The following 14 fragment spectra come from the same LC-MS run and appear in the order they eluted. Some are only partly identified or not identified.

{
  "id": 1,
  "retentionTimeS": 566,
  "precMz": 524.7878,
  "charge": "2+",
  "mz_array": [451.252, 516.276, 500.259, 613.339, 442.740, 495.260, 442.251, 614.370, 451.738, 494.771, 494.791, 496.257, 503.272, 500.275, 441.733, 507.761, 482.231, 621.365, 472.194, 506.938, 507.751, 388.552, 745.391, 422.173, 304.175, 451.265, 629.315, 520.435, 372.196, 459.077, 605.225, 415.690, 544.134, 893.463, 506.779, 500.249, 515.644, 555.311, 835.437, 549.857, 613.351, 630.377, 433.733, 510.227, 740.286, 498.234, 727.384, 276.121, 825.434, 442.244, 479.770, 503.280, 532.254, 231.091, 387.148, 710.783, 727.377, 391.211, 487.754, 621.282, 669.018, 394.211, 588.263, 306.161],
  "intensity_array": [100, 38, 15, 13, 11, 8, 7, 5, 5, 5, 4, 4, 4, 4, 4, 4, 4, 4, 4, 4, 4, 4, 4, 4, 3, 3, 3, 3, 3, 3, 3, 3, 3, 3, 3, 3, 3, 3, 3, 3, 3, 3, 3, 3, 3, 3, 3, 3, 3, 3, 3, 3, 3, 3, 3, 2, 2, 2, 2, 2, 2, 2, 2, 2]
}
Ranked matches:
1. RGTGQLNRF (90%)
Calculated monoisotopic mass: 1047.5574 Da
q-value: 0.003
Protein match: Kelch domain-containing protein 10 (Klhdc10, Q6PAR0)
Taxon: Mus musculus
Interpreted peaks:
304.175: y2-H2O
372.196: b4
433.733: b8-NH3^2+
442.244: b8^2+
500.259: b5
516.276: precursor-NH3^2+
613.339: b6
727.384: b7
835.437: y7

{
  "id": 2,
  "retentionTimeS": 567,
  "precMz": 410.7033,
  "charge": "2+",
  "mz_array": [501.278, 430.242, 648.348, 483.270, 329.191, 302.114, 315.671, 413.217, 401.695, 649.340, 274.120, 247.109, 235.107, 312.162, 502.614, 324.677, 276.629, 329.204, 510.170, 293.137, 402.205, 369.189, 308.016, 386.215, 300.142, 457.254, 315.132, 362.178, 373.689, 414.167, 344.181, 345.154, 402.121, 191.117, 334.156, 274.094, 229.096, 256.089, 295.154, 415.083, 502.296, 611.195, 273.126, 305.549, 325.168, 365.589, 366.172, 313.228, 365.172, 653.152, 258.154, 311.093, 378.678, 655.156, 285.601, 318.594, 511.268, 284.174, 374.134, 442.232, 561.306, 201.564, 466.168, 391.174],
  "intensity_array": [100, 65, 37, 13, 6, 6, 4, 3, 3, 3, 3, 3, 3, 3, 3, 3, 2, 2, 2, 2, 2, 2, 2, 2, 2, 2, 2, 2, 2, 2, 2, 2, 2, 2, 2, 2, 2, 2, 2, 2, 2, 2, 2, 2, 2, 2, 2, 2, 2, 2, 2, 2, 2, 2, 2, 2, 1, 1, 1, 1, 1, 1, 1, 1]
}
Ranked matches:
1. GDFATRGP (95%)
Calculated monoisotopic mass: 819.3875 Da
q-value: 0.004
Interpreted peaks:
258.154: int TR
302.114: b3-H2O
312.162: y3-NH3
315.671: y6-H2O^2+
324.677: y6^2+
329.191: y3
386.215: int ATRG
401.695: precursor-H2O^2+
413.217: y4-NH3
430.242: y4
483.270: y5-H2O
501.278: y5
648.348: y6

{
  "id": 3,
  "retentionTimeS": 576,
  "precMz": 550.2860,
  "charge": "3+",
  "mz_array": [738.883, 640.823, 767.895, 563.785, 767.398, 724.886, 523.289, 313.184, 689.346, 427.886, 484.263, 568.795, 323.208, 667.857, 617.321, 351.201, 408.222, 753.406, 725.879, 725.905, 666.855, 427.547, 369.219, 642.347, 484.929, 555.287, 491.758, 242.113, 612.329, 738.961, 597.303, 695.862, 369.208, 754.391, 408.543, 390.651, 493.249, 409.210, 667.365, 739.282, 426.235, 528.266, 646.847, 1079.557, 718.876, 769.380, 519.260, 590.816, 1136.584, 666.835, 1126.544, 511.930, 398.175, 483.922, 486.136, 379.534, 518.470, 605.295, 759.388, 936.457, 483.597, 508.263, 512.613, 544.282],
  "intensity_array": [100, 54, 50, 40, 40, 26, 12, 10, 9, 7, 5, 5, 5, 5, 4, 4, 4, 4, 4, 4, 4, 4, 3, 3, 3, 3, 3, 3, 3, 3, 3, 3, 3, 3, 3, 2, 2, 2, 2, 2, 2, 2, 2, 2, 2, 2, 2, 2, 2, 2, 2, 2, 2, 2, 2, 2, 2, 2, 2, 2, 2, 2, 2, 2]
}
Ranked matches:
1. SGPVGKDGRSGQPGPVGP (90%)
Calculated monoisotopic mass: 1647.8329 Da
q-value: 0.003
Protein match: Collagen alpha-2(I) chain (Col1a2, Q01149)
Taxon: Mus musculus
Interpreted peaks:
242.113: b3
351.201: y4-H2O
369.208: y4
408.222: int PGPVG
426.235: y5
523.289: y6
544.282: precursor-H2O^3+
563.785: b12^2+
617.321: y13-H2O^2+
640.823: b14^2+
689.346: b15^2+
695.862: y15-NH3^2+
738.883: b16^2+
767.398: b17^2+
767.895: b17^2+ 13C

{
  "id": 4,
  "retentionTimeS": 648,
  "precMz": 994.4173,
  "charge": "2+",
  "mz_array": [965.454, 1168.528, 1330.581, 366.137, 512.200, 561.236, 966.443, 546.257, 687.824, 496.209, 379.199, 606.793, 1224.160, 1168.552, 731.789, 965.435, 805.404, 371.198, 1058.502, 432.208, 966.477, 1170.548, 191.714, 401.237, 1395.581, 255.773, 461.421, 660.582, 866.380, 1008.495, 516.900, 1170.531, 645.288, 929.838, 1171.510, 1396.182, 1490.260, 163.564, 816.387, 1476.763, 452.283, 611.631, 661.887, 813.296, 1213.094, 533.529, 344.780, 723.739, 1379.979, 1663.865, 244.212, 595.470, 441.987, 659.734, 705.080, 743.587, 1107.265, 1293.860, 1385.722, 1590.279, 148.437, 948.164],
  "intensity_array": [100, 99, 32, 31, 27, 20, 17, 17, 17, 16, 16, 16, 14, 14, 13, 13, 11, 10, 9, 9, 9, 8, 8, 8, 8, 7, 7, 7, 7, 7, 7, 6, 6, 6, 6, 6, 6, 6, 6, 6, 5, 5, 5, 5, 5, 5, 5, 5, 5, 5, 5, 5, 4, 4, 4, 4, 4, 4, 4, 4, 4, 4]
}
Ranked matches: not identified

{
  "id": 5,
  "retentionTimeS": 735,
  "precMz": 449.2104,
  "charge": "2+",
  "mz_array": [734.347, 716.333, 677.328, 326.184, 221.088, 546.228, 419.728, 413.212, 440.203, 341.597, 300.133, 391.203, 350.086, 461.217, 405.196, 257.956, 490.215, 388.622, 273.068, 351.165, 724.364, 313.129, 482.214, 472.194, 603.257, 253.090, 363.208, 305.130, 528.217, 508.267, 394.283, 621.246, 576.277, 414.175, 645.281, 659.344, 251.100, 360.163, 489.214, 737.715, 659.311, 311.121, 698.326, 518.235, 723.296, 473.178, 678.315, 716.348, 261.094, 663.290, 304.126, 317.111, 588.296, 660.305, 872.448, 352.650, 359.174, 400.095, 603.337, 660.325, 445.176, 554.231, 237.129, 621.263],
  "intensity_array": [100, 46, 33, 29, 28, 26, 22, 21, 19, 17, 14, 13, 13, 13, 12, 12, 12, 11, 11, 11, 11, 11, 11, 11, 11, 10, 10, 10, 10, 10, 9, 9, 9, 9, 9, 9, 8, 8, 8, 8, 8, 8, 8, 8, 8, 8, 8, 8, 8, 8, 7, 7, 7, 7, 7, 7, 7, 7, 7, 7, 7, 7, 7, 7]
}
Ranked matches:
1. YGTYSHGL (95%)
Calculated monoisotopic mass: 896.4028 Da
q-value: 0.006
Interpreted peaks:
221.088: b2
304.126: b3-H2O
326.184: y3
413.212: y4
440.203: precursor-H2O^2+
554.231: b5-H2O
576.277: y5
659.311: y6-H2O
677.328: y6
716.333: y7-H2O
734.347: y7

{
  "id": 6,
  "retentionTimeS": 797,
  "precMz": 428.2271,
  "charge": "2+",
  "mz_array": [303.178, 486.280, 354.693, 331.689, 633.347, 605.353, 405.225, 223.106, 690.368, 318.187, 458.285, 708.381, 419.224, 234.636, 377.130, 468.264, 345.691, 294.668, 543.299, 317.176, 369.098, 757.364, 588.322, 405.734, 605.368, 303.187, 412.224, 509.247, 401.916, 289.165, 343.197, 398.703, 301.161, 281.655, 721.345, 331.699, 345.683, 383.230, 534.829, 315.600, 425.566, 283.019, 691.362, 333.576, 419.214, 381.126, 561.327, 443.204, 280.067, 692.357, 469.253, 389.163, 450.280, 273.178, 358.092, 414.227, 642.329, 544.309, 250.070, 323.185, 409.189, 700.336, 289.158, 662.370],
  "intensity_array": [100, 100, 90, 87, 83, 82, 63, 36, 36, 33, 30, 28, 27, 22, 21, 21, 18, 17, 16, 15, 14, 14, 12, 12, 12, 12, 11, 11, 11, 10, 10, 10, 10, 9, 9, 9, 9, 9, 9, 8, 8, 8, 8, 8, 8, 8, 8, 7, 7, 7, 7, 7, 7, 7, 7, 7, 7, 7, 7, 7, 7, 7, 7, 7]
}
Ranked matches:
1. RGSKGFGF (50%)
2. GRSKGFGF (20%)
Interpreted peaks for the first candidate:
223.106: y2
234.636: b5-H2O^2+
301.161: b3
317.176: b6^2+
345.691: b7^2+
409.189: y4-H2O
412.224: b4-NH3
419.224: precursor-H2O^2+
458.285: a5
468.264: b5-H2O
469.253: b5-NH3
486.280: b5
605.353: a6
633.347: b6
642.329: y6
662.370: a7
690.368: b7

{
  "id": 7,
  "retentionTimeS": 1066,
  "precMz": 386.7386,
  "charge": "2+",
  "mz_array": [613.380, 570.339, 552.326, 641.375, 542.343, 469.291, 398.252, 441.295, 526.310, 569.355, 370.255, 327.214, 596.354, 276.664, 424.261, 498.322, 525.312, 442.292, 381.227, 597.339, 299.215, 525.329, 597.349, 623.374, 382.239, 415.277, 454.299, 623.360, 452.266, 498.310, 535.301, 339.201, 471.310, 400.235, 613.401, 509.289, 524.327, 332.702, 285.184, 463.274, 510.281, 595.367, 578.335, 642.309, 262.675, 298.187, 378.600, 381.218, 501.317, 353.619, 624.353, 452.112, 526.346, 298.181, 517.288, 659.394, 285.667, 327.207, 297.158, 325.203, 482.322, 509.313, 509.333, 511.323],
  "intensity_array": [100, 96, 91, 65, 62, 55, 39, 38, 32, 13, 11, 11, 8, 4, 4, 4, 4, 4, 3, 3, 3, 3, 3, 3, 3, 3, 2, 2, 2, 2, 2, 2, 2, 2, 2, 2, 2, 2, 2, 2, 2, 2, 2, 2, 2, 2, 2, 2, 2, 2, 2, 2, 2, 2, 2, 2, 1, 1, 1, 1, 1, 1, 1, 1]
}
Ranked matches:
1. RGLAATAL (85%)
Calculated monoisotopic mass: 771.4603 Da
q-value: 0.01
Protein match: Proline-rich nuclear receptor coactivator 1 (Pnrc1, Q3TWH3)
Taxon: Mus musculus
Interpreted peaks:
276.664: b6-H2O^2+
327.214: b3
370.255: a4
381.227: b4-NH3
398.252: b4
441.295: a5
452.266: b5-NH3
469.291: b5
542.343: a6
552.326: b6-H2O
570.339: b6
613.380: a7
623.360: b7-H2O
624.353: b7-NH3
641.375: b7

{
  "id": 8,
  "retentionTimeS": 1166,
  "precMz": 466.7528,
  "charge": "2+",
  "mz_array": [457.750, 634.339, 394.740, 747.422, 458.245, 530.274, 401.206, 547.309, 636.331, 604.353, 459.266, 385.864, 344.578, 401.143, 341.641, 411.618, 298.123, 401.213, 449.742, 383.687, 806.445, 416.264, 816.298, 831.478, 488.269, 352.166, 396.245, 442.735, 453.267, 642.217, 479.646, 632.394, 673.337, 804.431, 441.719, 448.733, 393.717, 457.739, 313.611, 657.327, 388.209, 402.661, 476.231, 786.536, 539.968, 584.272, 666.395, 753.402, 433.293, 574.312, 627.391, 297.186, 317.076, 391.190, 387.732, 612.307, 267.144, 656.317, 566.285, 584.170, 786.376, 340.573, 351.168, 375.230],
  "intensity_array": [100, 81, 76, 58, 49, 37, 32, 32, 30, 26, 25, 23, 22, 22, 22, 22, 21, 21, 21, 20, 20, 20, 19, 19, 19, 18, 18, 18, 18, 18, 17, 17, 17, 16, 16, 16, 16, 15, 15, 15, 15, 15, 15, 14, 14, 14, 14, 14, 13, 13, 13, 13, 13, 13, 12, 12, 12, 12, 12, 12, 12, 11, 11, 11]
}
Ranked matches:
1. QGLSMRQI (99%)
Calculated monoisotopic mass: 931.4909 Da
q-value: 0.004
Interpreted peaks:
393.717: y7-H2O^2+
401.206: b7^2+
416.264: y3
457.750: precursor-H2O^2+
458.245: precursor-NH3^2+
488.269: int LSMR
530.274: y4-NH3
547.309: y4
634.339: y5
656.317: b6-NH3
673.337: b6
747.422: y6
804.431: y7

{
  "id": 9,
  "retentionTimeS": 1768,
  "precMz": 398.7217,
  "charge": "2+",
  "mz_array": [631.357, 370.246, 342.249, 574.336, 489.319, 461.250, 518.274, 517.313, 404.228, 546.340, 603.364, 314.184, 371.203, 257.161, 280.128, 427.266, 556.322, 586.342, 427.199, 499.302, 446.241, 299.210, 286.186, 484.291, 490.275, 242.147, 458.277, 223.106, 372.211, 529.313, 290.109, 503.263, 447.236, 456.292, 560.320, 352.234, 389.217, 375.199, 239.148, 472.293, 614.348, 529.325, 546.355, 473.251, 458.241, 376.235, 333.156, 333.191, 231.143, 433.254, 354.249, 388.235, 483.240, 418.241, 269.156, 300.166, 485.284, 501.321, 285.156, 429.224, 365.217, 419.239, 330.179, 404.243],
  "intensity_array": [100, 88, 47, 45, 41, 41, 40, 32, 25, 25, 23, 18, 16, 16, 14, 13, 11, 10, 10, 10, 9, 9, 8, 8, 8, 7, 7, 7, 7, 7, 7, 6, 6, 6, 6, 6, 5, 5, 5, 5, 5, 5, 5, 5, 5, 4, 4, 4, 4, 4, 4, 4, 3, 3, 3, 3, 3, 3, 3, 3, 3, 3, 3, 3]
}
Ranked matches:
1. KGAIFGGF (85%)
Calculated monoisotopic mass: 795.4279 Da
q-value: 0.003
Protein match: Alcohol dehydrogenase 1 (Adh1, P00329)
Taxon: Mus musculus
Interpreted peaks:
223.106: y2
239.148: b3-H2O
257.161: b3
280.128: y3
342.249: a4
352.234: b4-H2O
370.246: b4
389.217: int GAIF
427.199: y4
489.319: a5
499.302: b5-H2O
517.313: b5
546.340: a6
556.322: b6-H2O
574.336: b6
603.364: a7
631.357: b7

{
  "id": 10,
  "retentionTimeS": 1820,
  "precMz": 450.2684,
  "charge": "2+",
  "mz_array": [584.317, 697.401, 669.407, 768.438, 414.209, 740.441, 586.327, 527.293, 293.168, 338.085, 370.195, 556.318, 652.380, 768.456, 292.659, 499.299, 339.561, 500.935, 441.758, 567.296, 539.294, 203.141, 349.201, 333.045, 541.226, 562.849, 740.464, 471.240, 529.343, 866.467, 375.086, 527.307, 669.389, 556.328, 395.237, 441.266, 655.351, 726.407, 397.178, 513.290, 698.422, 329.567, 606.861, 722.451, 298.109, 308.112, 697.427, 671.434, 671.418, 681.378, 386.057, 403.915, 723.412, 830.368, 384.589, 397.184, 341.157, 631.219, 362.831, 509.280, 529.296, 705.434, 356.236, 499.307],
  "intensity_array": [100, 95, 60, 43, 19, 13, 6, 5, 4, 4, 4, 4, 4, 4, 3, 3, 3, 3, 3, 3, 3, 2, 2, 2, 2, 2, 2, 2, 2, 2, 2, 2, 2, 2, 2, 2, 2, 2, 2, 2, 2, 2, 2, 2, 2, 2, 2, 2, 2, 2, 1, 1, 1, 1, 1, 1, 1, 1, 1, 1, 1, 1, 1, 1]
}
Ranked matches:
1. RGAELGLAL (90%)
Calculated monoisotopic mass: 898.5236 Da
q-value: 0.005
Protein match: Aldehyde dehydrogenase family 16 member A1 (Aldh16a1, Q571I9)
Taxon: Mus musculus
Interpreted peaks:
203.141: y2
292.659: b6^2+
349.201: b7^2+
397.184: b4-NH3
414.209: b4
441.266: precursor-H2O^2+
441.758: precursor-NH3^2+
499.299: a5
509.280: b5-H2O
527.293: b5
556.318: a6
567.296: b6-NH3
584.317: b6
669.407: a7
697.401: b7
740.441: a8
768.438: b8

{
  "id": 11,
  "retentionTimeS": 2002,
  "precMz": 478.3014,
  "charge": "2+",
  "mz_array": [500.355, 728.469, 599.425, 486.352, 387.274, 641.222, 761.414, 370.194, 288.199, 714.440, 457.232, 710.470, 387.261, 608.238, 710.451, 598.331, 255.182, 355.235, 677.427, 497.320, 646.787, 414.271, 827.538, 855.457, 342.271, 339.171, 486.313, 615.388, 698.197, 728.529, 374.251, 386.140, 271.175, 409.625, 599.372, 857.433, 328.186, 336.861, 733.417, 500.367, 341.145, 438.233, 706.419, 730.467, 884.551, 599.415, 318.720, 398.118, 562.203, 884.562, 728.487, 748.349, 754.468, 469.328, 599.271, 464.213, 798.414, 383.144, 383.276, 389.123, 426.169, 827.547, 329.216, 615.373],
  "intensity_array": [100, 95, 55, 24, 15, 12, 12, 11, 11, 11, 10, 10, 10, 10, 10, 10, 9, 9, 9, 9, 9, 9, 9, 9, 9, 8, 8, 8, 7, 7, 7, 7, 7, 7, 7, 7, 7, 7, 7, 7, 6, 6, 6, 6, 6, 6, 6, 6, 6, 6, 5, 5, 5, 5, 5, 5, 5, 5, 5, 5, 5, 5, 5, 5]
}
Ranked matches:
1. AGVEVIVRI (90%)
2. QVEVIVRL (10%)
Calculated monoisotopic mass: 954.5862 Da
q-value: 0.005
Protein match: Cryptochrome-1 (Cry1, P97784)
Taxon: Mus musculus
Interpreted peaks for the first candidate:
271.175: y2-NH3
288.199: y2
328.186: int VEV
339.171: b4-H2O
387.274: y3
414.271: y7^2+
438.233: b5-H2O
500.355: y4
599.425: y5
710.451: y6-H2O
728.469: y6
827.538: y7
884.551: y8

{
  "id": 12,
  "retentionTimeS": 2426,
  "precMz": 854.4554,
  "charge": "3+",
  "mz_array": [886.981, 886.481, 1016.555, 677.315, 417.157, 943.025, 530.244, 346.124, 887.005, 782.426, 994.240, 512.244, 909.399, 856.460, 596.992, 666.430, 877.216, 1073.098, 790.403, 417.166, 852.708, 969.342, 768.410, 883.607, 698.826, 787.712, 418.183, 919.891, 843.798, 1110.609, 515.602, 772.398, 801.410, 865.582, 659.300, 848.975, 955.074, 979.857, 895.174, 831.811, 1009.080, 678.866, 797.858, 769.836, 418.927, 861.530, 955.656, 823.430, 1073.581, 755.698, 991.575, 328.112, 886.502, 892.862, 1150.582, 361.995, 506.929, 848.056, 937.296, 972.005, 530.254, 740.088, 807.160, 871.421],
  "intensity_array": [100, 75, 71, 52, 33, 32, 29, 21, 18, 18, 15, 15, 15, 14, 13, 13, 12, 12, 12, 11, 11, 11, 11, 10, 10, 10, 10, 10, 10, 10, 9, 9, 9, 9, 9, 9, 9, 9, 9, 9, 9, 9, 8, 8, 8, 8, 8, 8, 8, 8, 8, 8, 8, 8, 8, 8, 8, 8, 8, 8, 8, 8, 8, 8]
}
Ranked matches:
1. DTEALFLPEVNHLQGPLELRRGG (60%)
Interpreted peaks:
328.112: b3-H2O
346.124: b3
417.166: b4
530.244: b5
659.300: b6-H2O
677.315: b6
772.398: b7-H2O
782.426: y21^3+
790.403: b7
886.481: y16^2+
886.981: y16^2+ 13C
943.025: y17^2+
1016.555: y18^2+
1073.098: y19^2+

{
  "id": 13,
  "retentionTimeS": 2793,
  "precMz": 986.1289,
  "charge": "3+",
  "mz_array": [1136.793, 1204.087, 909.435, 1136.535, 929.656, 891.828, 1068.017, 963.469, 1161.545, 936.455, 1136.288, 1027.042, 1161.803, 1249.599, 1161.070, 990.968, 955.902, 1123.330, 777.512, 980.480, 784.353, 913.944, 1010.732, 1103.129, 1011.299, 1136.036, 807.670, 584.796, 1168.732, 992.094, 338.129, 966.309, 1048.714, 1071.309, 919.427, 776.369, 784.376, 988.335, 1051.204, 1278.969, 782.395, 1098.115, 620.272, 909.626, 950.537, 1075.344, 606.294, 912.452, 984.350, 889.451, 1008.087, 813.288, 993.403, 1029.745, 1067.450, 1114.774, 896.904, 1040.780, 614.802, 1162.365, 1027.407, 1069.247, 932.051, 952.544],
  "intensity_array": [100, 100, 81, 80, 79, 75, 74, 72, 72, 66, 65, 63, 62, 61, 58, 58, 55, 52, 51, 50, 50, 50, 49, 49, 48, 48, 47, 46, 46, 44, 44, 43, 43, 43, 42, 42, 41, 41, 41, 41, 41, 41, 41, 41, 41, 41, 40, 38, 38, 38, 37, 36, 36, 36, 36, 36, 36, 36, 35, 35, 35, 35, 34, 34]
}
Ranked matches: no confident match

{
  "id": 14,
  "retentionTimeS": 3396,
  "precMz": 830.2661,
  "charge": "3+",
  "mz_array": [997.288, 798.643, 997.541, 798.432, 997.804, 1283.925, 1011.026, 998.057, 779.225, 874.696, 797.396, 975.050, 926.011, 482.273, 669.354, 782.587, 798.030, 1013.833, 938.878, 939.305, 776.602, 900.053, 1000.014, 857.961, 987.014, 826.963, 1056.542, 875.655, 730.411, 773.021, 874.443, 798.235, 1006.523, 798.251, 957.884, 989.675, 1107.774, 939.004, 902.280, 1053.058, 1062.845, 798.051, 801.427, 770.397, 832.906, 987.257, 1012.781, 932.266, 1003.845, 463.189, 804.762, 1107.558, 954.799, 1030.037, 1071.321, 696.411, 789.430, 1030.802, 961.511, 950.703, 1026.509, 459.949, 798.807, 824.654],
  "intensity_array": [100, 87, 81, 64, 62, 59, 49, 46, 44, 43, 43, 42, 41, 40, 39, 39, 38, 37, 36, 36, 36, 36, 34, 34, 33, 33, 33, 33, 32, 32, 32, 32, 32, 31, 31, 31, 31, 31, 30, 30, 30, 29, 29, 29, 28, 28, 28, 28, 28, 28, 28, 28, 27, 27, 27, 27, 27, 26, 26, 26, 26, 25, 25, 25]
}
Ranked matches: not identified

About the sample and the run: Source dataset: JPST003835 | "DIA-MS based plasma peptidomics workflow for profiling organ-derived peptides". The sample was prepared from Mus musculus. Sample conditions: material: plasma; extract: endogenous peptide extract. Digestion protocol: none (no protease). Spectra were acquired on timsTOF HT.